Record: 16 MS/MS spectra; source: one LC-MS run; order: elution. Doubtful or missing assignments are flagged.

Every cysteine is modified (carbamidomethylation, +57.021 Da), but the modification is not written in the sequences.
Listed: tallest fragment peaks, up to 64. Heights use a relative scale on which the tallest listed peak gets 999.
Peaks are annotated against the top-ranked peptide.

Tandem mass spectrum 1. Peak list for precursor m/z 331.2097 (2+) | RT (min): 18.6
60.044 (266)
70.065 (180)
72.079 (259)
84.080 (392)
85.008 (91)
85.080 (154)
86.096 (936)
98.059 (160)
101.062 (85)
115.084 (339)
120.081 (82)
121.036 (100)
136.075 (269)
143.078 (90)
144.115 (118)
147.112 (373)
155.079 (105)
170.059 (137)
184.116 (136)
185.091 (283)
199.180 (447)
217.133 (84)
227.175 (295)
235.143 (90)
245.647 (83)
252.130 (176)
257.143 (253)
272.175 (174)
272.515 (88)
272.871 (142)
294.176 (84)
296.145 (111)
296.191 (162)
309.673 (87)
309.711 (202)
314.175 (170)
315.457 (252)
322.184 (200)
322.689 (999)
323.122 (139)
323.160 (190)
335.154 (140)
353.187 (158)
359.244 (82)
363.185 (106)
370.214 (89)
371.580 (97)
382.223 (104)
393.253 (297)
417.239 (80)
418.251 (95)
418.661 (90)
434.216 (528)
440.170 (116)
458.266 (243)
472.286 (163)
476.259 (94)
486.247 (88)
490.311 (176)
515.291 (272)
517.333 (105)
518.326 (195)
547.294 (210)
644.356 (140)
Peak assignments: -
Peptide matches: no peptide assigned
Neutral mass: 660.405 Da

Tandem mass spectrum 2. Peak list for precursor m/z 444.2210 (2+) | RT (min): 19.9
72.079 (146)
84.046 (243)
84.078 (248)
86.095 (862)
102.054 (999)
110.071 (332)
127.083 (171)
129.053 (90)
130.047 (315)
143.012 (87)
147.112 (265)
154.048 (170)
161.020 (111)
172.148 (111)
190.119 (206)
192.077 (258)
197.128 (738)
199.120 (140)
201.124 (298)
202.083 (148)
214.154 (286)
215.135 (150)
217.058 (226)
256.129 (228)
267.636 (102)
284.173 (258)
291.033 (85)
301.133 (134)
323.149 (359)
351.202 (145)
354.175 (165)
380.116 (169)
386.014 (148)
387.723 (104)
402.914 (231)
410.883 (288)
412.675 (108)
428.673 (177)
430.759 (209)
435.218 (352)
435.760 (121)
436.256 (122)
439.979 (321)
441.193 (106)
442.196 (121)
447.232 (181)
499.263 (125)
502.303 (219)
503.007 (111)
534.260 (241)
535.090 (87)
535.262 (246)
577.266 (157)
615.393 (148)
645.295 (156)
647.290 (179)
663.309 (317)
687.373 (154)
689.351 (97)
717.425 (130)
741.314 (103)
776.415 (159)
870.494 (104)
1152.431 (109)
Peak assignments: 147.112 y1, 284.173 y2, 447.232 y3, 534.260 y4, 267.636 y4++, 663.309 y5, 441.193 b4, 741.314 b6, 645.295 y5-H2O, 323.149 y5-H2O++, 84.046 a1, 197.128 a2, 86.095 L/I immonium, 102.054 E immonium, 110.071 H immonium
Peptide matches: {"[Gln->pyro-Glu]-QLESYHK": "50%", "other": "50%"}
Neutral mass: 886.427 Da

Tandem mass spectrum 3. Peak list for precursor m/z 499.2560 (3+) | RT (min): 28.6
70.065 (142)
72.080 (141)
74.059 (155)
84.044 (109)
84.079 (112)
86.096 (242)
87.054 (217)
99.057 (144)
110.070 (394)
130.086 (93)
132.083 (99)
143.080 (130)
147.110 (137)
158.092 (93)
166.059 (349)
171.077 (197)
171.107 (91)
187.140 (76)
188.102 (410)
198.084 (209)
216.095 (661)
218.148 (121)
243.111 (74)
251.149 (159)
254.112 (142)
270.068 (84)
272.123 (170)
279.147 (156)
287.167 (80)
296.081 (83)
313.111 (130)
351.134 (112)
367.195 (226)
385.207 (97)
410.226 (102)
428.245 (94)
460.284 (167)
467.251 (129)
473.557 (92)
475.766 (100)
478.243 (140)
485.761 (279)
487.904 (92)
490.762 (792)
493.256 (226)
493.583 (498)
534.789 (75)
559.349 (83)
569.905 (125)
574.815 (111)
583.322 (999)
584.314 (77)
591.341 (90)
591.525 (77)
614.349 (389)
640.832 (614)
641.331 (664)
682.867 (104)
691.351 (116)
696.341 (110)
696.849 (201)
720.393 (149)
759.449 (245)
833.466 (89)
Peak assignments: -
Peptide matches: no peptide assigned
Neutral mass: 1494.746 Da

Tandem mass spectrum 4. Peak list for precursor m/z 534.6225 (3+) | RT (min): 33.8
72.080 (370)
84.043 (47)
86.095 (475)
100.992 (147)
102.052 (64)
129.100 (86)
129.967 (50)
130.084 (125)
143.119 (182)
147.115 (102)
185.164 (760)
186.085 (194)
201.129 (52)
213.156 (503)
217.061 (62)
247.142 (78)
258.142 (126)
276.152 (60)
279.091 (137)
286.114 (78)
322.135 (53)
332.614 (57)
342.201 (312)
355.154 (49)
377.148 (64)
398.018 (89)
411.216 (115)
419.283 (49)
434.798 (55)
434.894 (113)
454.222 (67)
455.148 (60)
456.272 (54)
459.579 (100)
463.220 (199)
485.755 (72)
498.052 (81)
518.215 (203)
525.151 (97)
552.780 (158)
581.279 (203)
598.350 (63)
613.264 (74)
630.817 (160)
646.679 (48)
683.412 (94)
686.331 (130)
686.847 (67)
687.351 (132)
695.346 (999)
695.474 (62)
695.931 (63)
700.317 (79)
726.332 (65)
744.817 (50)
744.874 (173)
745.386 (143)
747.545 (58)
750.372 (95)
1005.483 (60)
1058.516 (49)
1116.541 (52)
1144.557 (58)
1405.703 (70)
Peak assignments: 147.115 y1, 276.152 y2, 1005.483 y8, 552.780 y9++, 630.817 y11++, 695.346 y12++, 744.874 y13++, 213.156 b2, 342.201 b3, 129.100 y1-H2O, 130.084 y1-NH3, 258.142 y2-H2O, 1144.557 y10-NH3, 686.331 y12-H2O++, 686.847 y12-NH3++, 185.164 a2, 72.080 V immonium, 84.043 E-H2O immonium, 86.095 L/I immonium
Peptide matches: {"IVEVGVSEERVEEK": "90%"}
PTMs: none
Explained intensity: 54%
Backbone bonds with an ion: 7 of 13
Neutral mass: 1600.846 Da

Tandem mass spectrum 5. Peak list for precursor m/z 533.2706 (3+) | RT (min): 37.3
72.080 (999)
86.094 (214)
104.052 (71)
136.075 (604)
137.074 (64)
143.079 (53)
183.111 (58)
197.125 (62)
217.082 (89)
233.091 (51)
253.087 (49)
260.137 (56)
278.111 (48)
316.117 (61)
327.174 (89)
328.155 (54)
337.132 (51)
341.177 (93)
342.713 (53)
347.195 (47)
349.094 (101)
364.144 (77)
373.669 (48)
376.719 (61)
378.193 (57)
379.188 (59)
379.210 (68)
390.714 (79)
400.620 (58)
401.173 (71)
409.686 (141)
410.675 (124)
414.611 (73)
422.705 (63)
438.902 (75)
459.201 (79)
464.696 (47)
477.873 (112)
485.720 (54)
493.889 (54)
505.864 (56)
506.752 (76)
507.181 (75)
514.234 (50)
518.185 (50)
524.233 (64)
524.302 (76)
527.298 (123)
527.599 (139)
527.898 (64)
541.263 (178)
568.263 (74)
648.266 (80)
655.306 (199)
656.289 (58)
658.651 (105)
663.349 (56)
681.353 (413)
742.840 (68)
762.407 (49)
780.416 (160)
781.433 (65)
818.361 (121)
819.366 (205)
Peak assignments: 378.193 y4, 541.263 y5, 655.306 y6, 328.155 y6++, 818.361 y7, 409.686 y7++, 568.263 b5, 681.353 b6, 341.177 b6++, 780.416 b7, 390.714 b7++, 524.233 y5-NH3, 401.173 y7-NH3++, 506.752 y9-H2O++, 197.125 b2-H2O, 663.349 b6-H2O, 762.407 b7-H2O, 527.599 p-NH3+++, 217.082 SE internal, 278.111 YN internal, 72.080 V immonium, 86.094 L/I immonium, 136.075 Y immonium
Peptide matches: {"TLHSELVYNYSGSK": "90%"}
PTMs: none
Explained intensity: 58%
Backbone bonds with an ion: 6 of 13
Neutral mass: 1596.790 Da

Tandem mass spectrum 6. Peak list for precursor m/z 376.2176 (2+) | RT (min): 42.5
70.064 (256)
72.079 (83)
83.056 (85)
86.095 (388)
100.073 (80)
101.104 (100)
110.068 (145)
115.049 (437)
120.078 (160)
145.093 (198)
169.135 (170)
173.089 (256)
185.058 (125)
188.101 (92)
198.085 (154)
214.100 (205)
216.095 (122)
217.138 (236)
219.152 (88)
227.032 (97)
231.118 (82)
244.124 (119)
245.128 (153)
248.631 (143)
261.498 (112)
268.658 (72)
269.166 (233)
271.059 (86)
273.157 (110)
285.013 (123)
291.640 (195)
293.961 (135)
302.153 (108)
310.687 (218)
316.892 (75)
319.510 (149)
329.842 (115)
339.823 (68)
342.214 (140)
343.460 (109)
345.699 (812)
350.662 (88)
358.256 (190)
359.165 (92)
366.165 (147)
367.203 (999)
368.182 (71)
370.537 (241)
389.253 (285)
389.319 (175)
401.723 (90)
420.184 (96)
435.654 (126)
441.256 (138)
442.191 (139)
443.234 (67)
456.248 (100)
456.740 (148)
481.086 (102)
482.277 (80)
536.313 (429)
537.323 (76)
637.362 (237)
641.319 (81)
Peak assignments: -
Peptide matches: no reliable match
Neutral mass: 750.421 Da

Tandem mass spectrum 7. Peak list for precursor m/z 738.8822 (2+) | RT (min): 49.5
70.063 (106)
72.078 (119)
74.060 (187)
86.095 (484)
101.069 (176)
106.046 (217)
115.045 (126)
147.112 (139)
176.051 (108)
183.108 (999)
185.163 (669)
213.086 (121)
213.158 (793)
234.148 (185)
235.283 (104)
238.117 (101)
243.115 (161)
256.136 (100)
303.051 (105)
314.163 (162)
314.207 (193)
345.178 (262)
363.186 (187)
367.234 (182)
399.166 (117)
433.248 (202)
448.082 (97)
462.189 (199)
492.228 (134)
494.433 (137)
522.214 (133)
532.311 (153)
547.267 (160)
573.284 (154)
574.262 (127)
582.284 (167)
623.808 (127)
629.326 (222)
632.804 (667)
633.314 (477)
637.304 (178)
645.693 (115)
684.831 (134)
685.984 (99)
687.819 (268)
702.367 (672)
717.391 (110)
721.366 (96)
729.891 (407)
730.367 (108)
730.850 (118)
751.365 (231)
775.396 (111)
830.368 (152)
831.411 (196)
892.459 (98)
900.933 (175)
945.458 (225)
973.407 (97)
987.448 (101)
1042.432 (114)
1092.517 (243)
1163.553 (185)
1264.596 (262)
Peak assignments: 147.112 y1, 234.148 y2, 363.186 y3, 492.228 y4, 702.367 y6, 831.411 y7, 945.458 y8, 1092.517 y9, 1163.553 y10, 582.284 y10++, 1264.596 y11, 632.804 y11++, 213.158 b2, 314.207 b3, 532.311 b5, 775.396 b7, 345.178 y3-H2O, 573.284 y10-H2O++, 367.234 b4-H2O, 629.326 b6-NH3, 185.163 a2, 730.367 p-NH3++, 70.063 P immonium, 74.060 T immonium, 86.095 L/I immonium
Peptide matches: {"LVTAFNEPIEESK": "99%"}
PTMs: none
Explained intensity: 50%
Backbone bonds with an ion: 10 of 12
Neutral mass: 1475.750 Da

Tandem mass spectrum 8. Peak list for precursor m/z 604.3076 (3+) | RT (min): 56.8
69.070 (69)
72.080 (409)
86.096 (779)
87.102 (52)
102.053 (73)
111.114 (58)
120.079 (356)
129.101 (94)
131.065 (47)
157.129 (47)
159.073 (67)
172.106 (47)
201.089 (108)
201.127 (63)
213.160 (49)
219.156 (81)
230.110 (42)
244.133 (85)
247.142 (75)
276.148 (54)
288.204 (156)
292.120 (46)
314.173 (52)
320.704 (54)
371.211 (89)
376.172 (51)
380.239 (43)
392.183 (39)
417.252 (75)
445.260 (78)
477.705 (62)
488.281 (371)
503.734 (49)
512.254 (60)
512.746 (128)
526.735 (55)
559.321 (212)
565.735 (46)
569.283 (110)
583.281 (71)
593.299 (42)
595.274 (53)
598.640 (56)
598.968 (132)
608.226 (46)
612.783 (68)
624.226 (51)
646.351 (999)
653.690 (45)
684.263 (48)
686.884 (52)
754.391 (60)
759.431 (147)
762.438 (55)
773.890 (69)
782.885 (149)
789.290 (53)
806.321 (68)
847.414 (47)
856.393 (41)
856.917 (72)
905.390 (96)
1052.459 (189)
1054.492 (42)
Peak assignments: -
Peptide matches: unidentified
Neutral mass: 1809.901 Da

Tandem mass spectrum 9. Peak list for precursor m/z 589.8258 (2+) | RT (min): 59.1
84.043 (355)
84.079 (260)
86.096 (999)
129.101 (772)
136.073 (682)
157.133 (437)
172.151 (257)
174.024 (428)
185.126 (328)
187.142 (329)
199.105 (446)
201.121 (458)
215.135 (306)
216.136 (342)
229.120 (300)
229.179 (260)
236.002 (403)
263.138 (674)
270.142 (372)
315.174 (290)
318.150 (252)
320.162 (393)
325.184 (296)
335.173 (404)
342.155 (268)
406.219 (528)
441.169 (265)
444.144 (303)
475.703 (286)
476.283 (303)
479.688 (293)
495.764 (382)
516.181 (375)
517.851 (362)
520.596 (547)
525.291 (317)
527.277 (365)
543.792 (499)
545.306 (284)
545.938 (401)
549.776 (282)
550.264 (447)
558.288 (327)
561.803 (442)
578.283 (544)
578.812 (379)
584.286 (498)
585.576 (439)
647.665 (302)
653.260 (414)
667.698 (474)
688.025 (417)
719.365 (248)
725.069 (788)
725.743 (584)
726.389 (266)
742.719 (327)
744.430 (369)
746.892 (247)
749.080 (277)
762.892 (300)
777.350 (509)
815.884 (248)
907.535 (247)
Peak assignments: -
Peptide matches: unassigned
Neutral mass: 1177.637 Da

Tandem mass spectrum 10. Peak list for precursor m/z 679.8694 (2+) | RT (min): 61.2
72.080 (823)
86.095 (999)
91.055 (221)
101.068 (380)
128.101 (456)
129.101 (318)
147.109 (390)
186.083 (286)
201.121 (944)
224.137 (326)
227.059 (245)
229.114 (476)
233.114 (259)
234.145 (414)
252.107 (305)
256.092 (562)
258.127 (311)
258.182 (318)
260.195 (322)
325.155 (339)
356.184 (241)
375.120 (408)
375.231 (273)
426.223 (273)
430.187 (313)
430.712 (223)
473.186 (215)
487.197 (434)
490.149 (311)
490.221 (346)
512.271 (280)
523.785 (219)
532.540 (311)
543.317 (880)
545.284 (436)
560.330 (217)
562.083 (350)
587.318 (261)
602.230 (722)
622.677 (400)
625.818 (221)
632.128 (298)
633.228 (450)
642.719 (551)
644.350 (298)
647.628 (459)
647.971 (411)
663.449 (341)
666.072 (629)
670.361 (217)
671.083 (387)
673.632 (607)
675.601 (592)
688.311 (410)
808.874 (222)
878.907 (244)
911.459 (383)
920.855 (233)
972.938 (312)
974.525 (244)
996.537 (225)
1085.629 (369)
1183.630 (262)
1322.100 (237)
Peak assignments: -
Peptide matches: no peptide assigned
Neutral mass: 1357.724 Da

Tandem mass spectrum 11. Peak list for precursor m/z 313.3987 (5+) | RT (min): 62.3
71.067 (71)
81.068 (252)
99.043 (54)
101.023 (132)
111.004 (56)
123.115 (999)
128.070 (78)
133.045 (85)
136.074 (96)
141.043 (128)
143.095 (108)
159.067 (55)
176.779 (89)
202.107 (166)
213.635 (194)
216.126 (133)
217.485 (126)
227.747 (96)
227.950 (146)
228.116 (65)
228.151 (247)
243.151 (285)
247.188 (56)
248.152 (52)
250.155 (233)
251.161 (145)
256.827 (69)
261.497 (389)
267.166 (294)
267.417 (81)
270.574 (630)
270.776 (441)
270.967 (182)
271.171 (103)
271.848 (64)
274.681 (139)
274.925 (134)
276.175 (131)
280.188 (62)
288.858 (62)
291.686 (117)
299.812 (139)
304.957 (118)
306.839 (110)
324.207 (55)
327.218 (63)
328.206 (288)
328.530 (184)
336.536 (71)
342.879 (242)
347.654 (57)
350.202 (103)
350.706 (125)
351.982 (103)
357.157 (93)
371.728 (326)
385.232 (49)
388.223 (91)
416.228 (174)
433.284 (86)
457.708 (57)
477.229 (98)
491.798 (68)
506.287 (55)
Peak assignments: -
Peptide matches: unidentified
Neutral mass: 1561.957 Da

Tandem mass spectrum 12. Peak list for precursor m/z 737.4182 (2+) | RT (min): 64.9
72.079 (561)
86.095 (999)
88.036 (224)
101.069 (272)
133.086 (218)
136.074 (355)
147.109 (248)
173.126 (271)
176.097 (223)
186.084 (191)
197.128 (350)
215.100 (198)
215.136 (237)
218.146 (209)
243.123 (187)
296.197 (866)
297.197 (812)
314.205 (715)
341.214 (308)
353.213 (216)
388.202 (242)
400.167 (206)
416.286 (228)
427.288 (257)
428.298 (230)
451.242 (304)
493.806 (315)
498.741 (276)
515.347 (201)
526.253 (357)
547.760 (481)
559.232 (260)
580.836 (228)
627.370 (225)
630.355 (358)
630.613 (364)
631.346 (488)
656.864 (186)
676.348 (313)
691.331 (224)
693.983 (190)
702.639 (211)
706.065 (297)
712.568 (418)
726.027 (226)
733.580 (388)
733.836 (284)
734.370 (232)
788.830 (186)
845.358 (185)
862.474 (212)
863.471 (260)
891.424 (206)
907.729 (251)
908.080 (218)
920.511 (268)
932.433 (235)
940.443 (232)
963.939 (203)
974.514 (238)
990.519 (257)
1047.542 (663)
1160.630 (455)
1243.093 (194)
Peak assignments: 147.109 y1, 416.286 y4, 515.347 y5, 862.474 y8, 990.519 y9, 1047.542 y10, 1160.630 y11, 630.355 y12++, 215.136 b2, 314.205 b3, 427.288 b4, 197.128 b2-H2O, 296.197 b3-H2O, 72.079 V immonium, 86.095 L/I immonium, 101.069 Q immonium
Peptide matches: {"LTVIGQMDTVAVVK": "99%"}
PTMs: none
Explained intensity: 35%
Backbone bonds with an ion: 8 of 13
Neutral mass: 1472.822 Da

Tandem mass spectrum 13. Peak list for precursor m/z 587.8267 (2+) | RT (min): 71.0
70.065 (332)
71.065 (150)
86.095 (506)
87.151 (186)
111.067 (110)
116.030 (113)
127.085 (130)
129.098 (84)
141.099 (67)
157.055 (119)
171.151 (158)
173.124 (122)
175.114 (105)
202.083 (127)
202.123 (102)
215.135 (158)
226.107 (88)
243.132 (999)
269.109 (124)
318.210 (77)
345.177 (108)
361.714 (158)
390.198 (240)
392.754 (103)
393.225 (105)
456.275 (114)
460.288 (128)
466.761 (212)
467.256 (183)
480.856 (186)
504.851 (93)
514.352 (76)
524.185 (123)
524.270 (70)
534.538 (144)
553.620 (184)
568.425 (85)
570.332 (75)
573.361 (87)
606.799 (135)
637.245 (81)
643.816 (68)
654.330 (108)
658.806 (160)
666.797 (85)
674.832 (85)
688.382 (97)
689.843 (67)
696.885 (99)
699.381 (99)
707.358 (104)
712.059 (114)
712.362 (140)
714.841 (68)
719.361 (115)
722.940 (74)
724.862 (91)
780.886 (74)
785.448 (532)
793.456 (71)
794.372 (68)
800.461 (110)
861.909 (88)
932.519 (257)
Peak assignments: 460.288 y4, 573.361 y5, 688.382 y6, 785.448 y7, 393.225 y7++, 932.519 y8, 466.761 y8++, 243.132 b2, 390.198 b3, 215.135 a2, 70.065 P immonium, 86.095 L/I immonium
Peptide matches: {"IEFPDISVVR": "90%"}
PTMs: none
Explained intensity: 39%
Backbone bonds with an ion: 5 of 9
Neutral mass: 1173.639 Da

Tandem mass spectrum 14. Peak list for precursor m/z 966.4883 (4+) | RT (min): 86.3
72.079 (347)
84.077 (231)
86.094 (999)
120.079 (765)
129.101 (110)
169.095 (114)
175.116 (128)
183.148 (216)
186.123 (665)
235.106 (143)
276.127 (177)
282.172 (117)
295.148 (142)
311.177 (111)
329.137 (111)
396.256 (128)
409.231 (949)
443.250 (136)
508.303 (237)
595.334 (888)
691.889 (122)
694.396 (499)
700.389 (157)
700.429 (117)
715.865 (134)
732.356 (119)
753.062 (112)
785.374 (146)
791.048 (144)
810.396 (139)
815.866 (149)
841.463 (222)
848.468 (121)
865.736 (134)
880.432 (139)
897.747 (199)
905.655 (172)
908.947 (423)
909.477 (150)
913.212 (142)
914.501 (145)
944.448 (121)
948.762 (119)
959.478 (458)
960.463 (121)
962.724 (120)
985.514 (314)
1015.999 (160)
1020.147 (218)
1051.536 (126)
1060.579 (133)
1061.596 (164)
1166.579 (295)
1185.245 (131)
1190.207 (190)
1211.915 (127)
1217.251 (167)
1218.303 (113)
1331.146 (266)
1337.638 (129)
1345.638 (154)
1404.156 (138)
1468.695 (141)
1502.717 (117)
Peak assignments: 175.116 y1, 409.231 y3, 508.303 y4, 595.334 y5, 694.396 y6, 841.463 y7, 985.514 y9, 880.432 y16++, 908.947 y17++, 959.478 y18++, 1015.999 y19++, 1051.536 y20++, 1166.579 y22++, 1345.638 y25++, 1217.251 y33+++, 311.177 b3, 1060.579 b9, 1404.156 b25++, 295.148 y2-NH3, 1502.717 b28-H2O++, 186.123 a2, 235.106 SF internal, 72.079 V immonium, 86.094 L/I immonium, 120.079 F immonium
Peptide matches: {"NVPIKFDVFINDEDDALTGPDKSEFAGSFVSVPHR": "90%"}
PTMs: none
Explained intensity: 60%
Backbone bonds with an ion: 18 of 34
Neutral mass: 3861.924 Da

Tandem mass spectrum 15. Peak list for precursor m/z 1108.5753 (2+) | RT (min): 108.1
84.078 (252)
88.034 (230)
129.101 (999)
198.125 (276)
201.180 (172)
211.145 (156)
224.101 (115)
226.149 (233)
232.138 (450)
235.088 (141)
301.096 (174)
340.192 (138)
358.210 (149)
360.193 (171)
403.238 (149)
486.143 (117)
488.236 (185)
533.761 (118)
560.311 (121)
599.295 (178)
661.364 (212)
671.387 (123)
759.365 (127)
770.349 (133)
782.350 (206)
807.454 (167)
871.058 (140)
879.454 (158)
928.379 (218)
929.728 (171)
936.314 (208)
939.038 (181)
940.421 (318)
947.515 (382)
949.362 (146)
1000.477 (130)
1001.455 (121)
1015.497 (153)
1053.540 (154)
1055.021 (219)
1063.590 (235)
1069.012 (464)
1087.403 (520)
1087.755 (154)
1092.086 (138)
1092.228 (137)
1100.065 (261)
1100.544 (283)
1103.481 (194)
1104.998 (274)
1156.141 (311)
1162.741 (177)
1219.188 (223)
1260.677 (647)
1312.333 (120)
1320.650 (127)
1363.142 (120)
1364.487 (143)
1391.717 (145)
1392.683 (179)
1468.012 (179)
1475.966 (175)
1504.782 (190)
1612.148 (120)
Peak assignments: 232.138 y2, 360.193 y3, 560.311 y5, 1260.677 y11, 1391.717 y12, 1504.782 y13, 1053.540 b9, 807.454 b7-H2O, 1392.683 b12-H2O, 1100.065 p-NH3++
Peptide matches: {"[Gln->pyro-Glu]-QLDKPFLMPIEDVFSIQGR": "90%"}
PTMs: cyclisation to pyroglutamate on the N-terminus
Explained intensity: 18%
Backbone bonds with an ion: 7 of 18
Neutral mass: 2215.136 Da

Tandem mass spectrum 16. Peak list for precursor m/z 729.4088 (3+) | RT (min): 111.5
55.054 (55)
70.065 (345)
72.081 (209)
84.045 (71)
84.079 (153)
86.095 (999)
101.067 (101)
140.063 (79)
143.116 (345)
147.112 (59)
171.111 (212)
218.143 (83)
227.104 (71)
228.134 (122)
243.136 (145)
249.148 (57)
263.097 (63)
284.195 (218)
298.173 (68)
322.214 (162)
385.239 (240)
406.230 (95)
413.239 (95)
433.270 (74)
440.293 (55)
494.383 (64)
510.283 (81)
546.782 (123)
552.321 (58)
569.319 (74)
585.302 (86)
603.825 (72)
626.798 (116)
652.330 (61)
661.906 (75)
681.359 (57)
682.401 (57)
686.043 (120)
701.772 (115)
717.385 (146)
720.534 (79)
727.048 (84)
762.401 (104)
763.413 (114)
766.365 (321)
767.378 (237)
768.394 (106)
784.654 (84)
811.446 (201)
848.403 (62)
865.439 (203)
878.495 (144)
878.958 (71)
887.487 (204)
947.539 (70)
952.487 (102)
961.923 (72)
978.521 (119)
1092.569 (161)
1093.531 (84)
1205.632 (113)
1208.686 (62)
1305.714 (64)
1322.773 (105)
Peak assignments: 147.112 y1, 652.330 y6, 766.365 y7, 865.439 y8, 978.521 y9, 1092.569 y10, 546.782 y10++, 1205.632 y11, 887.487 y17++, 171.111 b2, 284.195 b3, 413.239 b4, 510.283 b5, 1208.686 b12, 101.067 y2-NH3++, 848.403 y8-NH3, 878.495 y17-H2O++, 143.116 a2, 227.104 EP internal, 228.134 IN internal, 298.173 PIS internal, 70.065 P immonium, 72.081 V immonium, 84.045 E-H2O immonium, 84.079 K-NH3 immonium, 86.095 L/I immonium
Peptide matches: {"GIIEPISASIINLVNADFTAK": "99%"}
PTMs: none
Explained intensity: 56%
Backbone bonds with an ion: 11 of 20
Neutral mass: 2185.205 Da

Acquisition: The sample material stems from Morus alba. Sample conditions: material: suspension culture cells; extract: total protein, phenol extraction, tryptic digest. Protein cleavage by trypsin. Instrument: 6550 iFunnel Q-TOF LC/MS; fragmentation: CID.